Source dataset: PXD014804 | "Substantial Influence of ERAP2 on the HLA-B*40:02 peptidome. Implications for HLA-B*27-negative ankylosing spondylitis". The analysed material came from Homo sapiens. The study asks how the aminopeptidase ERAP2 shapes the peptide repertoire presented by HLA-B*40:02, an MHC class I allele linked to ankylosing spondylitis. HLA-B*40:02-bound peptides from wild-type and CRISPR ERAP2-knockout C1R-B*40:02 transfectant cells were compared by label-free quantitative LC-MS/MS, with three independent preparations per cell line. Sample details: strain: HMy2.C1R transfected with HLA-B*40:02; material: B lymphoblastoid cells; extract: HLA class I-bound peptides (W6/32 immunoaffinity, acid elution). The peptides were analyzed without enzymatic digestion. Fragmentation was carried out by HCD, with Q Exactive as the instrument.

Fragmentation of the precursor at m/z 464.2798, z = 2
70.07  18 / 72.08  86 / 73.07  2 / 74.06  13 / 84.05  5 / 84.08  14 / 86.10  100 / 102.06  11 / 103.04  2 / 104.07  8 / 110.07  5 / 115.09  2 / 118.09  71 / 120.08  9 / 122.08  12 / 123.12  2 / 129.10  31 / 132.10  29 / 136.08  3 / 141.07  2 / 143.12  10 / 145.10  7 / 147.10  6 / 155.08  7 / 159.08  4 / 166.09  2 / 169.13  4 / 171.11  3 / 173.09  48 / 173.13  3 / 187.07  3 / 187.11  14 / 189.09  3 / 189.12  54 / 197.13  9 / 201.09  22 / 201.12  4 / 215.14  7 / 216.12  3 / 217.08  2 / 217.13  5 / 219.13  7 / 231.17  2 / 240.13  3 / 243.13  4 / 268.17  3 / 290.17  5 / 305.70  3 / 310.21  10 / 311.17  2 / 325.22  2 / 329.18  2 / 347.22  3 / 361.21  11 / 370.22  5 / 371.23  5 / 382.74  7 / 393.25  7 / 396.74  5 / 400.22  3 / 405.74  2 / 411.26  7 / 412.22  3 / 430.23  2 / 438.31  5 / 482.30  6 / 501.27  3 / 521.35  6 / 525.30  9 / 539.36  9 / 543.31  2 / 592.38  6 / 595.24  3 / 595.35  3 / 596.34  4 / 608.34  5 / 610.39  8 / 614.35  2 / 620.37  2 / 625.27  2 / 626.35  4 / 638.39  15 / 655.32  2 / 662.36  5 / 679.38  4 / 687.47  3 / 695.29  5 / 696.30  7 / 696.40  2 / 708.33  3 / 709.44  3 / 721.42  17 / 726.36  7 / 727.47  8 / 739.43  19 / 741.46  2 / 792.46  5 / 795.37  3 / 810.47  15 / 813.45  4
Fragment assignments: 118.09 y1; 189.12 y2; 290.17 y3; 727.47 y7; 201.09 b2; 329.18 b3; 525.30 b5; 638.39 b6; 739.43 b7; 370.22 b7++; 810.47 b8; 405.74 b8++; 171.11 y2-H2O; 311.17 b3-H2O; 620.37 b6-H2O; 721.42 b7-H2O; 361.21 b7-H2O++; 792.46 b8-H2O; 396.74 b8-H2O++; 173.09 a2; 610.39 a6; 169.13 internal-PV-CO; 197.13 internal-PV; 215.14 internal-LT; 310.21 internal-PVL; 325.22 internal-KPV; 411.26 internal-PVLT; 438.31 internal-KPVL; 70.07 imm. P; 72.08 imm. V; 74.06 imm. T; 84.05 imm. E-H2O; 84.08 imm. K-NH3; 86.10 imm. L/I; 102.06 imm. E
Plausible peptides:
- AEKPVLTAV, very strong
Modified residues: none | Calculated monoisotopic mass: 926.5437 Da | Mass error: +1.5 ppm | Share of listed intensity explained: 64% | Cleavages seen: 6 of 8 | Residues whose order the peaks leave open: A1-E2, P4-V5